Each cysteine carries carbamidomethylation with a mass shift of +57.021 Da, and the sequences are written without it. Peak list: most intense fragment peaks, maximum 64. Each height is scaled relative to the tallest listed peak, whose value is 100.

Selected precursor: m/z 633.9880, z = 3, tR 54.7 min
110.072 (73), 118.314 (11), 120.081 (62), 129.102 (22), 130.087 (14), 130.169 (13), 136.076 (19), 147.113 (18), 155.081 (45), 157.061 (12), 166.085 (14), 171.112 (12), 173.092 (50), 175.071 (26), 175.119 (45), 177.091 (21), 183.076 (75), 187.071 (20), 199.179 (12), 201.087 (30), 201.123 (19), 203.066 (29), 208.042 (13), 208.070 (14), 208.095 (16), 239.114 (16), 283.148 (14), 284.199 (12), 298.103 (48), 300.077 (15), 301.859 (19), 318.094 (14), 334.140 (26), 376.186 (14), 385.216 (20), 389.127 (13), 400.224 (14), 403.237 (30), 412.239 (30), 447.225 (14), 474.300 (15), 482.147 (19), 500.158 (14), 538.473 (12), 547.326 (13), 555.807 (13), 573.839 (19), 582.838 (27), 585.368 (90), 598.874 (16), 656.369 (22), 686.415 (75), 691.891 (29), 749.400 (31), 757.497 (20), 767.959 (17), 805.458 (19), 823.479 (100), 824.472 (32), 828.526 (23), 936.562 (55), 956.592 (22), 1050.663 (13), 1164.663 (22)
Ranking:
1) EADSDAFDILHTPLVTR - very strong, 99%
Modifications: none
Chemical formula: C83H130N22O29
Monoisotopic mass: 1898.9374 Da
Precursor error: +2.5 ppm
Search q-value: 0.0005
Residues whose order the peaks leave open: E1-A2, D3-S4, D8-I9, P13-T16
What each peak is:
ion	m/z
imm(H)	110.072
imm(F)	120.081
a2	173.092
int. DS-CO	175.071
y1	175.119
b2-H2O	183.076
int. AD	187.071
b2	201.087
int. VT	201.123
int. DS	203.066
int. HT	239.114
b3-H2O	298.103
int. DSD	318.094
int. DAF	334.140
int. FDI	376.186
int. ADSD	389.127
y7-H2O++	403.237
y7++	412.239
b5-H2O	500.158
y10-H2O++	573.839
y10++	582.838
y5	585.368
y11++	656.369
y6	686.415
y12++	691.891
y13++	749.400
y7-H2O	805.458
y7	823.479
y8	936.562
y10	1164.663

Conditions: The proteins had been digested by trypsin. Mass spectrometer Q Exactive, fragmentation HCD.